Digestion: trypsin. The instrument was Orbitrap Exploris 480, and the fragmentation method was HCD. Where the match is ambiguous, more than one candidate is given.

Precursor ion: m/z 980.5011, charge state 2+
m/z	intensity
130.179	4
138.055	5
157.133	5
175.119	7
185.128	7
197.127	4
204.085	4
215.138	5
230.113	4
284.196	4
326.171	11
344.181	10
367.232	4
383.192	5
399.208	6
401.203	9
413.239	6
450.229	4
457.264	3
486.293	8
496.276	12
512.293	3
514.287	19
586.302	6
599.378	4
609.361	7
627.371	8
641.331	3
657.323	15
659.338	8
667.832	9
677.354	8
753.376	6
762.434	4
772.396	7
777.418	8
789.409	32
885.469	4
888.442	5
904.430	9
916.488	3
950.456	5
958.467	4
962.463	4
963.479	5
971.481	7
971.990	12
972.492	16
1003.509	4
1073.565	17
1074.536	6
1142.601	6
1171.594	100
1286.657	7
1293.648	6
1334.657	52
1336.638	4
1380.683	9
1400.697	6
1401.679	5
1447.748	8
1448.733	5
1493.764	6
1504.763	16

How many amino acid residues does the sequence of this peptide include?
It has 18 residues.

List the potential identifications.
AILDFNGSGLSLMEISHR
Est. probability: 0.99

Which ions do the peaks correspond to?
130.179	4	?
138.055	5	?
157.133	5	a2
175.119	7	y1
185.128	7	b2
197.127	4	?
204.085	4	?
215.138	5	?
230.113	4	?
284.196	4	?
326.171	11	?
344.181	10	?
367.232	4	?
383.192	5	?
399.208	6	y3
401.203	9	?
413.239	6	b4
450.229	4	?
457.264	3	?
486.293	8	?
496.276	12	?
512.293	3	y4
514.287	19	?
586.302	6	?
599.378	4	?
609.361	7	?
627.371	8	?
641.331	3	y5
657.323	15	b6-NH3
659.338	8	?
667.832	9	?
677.354	8	?
753.376	6	?
762.434	4	?
772.396	7	?
777.418	8	?
789.409	32	?
885.469	4	y7
888.442	5	y16 2+
904.430	9	?
916.488	3	?
950.456	5	?
958.467	4	?
962.463	4	?
963.479	5	?
971.481	7	?
971.990	12	precursor-NH3 2+
972.492	16	y8
1003.509	4	?
1073.565	17	?
1074.536	6	?
1142.601	6	y10
1171.594	100	b12-NH3
1286.657	7	y12
1293.648	6	?
1334.657	52	?
1336.638	4	?
1380.683	9	?
1400.697	6	y13
1401.679	5	?
1447.748	8	?
1448.733	5	?
1493.764	6	?
1504.763	16	?
Probably co-isolated: ITELGIYPAVDPLESTSR (2+), giving b2 215.138, b3 344.181, y4 450.229, b4 457.264, b5 514.287, b6 627.371, y7 789.409, y9 1003.509, y10 1074.536, y12 1334.657, y13 1447.748, y14 1504.763